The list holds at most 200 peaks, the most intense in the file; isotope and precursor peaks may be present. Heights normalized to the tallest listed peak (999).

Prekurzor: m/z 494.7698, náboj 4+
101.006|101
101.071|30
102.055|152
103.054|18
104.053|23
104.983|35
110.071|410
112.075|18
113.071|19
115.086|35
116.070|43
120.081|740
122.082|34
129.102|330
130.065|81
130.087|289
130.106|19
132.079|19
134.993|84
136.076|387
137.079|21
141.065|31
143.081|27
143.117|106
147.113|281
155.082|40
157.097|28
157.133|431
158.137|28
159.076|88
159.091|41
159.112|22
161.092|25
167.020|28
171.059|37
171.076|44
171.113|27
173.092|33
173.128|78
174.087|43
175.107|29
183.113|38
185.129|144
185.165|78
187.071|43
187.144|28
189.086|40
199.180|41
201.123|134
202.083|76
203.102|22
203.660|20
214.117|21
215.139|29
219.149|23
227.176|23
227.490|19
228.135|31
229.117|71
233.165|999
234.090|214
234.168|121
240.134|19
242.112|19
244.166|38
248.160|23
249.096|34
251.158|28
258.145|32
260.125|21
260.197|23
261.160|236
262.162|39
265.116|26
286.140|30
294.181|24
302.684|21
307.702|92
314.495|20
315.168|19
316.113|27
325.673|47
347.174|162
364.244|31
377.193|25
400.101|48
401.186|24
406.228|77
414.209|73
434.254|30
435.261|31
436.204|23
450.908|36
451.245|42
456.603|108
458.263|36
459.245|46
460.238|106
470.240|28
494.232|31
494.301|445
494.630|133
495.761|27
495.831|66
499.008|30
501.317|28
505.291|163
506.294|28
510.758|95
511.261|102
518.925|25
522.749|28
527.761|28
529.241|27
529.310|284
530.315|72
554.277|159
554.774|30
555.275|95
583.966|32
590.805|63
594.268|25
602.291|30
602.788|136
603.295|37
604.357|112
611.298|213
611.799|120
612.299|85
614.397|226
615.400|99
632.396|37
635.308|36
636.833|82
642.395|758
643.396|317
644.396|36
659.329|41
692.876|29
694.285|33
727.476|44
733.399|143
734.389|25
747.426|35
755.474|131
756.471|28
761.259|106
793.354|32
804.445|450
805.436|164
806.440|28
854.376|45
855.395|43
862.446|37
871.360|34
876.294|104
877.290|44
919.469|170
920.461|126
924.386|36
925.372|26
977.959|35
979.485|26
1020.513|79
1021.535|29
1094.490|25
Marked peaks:
147.113 → y1
434.254 → y3
505.291 → y4
604.357 → y5
302.684 → y5^2+
733.399 → y6
862.446 → y7
919.469 → y8
460.238 → y8^2+
1020.513 → y9
510.758 → y9^2+
554.277 → y10^2+
611.298 → y11^2+
201.123 → b2
529.310 → b5
642.395 → b6
755.474 → b7
435.261 → b8^2+
129.102 → y1-H2O
130.087 → y1-NH3
602.291 → y11-H2O^2+
602.788 → y11-NH3^2+
659.329 → y12-NH3^2+
183.113 → b2-H2O
173.128 → a2
501.317 → a5
614.397 → a6
315.168 → INS internal
316.113 → GEE internal
102.055 → imm. E
104.053 → imm. M
130.106 → y1-H2O isotope
506.294 → y4 isotope
511.261 → y9^2+ isotope
530.315 → b5 isotope
554.774 → y10^2+ isotope
603.295 → y11-NH3^2+ isotope
611.799 → y11^2+ isotope
612.299 → y11^2+ 2nd isotope
615.400 → a6 isotope
643.396 → b6 isotope
644.396 → b6 2nd isotope
756.471 → b7 isotope
Matches:
  SLRTALINSTGEEVAMRK - very high, 99%
Modifications: none
Molecular formula: C82H146N26O28S
Calculated monoisotopic mass: 1975.0521 Da
Organism: Homo sapiens
Measured neutral mass: 1975.050 Da
Order not shown by the fragments: S1-L2, R3-A5, M16-R17

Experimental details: The specimen is from Homo sapiens. Sample conditions: method: Q Exactive, LC-MS/MS. Peptide fragmentation: HCD.